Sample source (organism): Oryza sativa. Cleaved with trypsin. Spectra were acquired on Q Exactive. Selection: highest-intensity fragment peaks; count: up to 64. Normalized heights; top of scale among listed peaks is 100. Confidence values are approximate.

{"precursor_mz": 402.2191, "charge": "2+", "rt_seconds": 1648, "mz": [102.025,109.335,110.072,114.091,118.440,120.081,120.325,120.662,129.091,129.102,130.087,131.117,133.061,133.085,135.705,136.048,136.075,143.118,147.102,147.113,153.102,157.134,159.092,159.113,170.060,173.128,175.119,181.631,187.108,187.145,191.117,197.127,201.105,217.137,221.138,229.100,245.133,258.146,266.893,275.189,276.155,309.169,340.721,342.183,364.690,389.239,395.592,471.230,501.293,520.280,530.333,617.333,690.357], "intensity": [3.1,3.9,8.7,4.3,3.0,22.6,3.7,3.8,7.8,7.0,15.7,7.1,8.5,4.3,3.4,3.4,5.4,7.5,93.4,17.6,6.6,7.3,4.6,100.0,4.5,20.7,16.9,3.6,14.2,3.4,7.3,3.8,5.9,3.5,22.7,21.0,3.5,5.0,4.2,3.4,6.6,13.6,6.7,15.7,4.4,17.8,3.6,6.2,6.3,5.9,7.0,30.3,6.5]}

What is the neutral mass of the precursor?
802.424 Da; that is (m/z − 1.00728) times 2.

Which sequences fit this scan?
- SVPMLEK | 98%

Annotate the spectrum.
y1-H2O 129.102
y1-NH3 130.087
y1 147.113
a2 159.113
b2 187.108
y2-H2O 258.146
y2 276.155
y5(2+) 309.169
internal-PML 342.183
y3 389.239
internal-PMLE 471.230
y4 520.280
y5 617.333

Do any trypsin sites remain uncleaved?
It has none.

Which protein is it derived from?
Pyruvate kinase (Os04g0677500, Q0J908), residues 35 to 41.